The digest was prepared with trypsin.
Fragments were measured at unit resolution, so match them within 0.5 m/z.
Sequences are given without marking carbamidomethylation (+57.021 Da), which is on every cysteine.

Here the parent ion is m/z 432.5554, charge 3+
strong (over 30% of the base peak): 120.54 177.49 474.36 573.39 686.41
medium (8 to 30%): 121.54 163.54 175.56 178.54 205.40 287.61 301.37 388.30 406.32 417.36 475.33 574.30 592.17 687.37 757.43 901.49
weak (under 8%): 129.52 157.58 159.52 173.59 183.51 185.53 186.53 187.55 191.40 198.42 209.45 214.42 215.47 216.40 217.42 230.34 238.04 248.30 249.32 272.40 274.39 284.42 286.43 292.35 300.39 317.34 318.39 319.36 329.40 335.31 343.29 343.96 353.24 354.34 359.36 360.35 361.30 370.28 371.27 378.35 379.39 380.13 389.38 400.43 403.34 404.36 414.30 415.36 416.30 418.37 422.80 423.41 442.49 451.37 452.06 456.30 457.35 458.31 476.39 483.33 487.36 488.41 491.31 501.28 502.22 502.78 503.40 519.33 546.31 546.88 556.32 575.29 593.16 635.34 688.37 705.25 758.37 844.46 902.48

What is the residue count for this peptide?
Residues: 13.

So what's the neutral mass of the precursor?
1294.644 Da, obtained as 3 × (m/z − 1.00728).

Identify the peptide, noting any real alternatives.
1) FSCGSAIVGGGKR [99%]

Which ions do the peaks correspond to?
[(360.35, "y3 +GKR"), (417.36, "y4 +G"), (474.36, "y5 +G"), (573.39, "y6 +V"), (287.61, "y6^2"), (686.41, "y7 +I"), (757.43, "y8 +A"), (844.46, "y9 +S"), (901.49, "y10 +G"), (301.37, "y10^3"), (592.17, "b6-18"), (418.37, "y4 M+1"), (475.33, "y5 M+1"), (574.30, "y6 M+1"), (593.16, "b6-18 M+1"), (687.37, "y7 M+1"), (758.37, "y8 M+1"), (902.48, "y10 M+1")]

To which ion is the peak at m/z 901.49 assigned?
The peak at m/z 901.49 is assigned to y10, which represents the last 10 residues (GSAIVGGGKR), charge 1+.

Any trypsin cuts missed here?
1 found, after K12.

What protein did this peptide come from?
Keratin, type II cytoskeletal 4 (KRT4, P19013), residues 15 to 27.

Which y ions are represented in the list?
y3, y4, y5, y6, y7, y8, y9 and y10.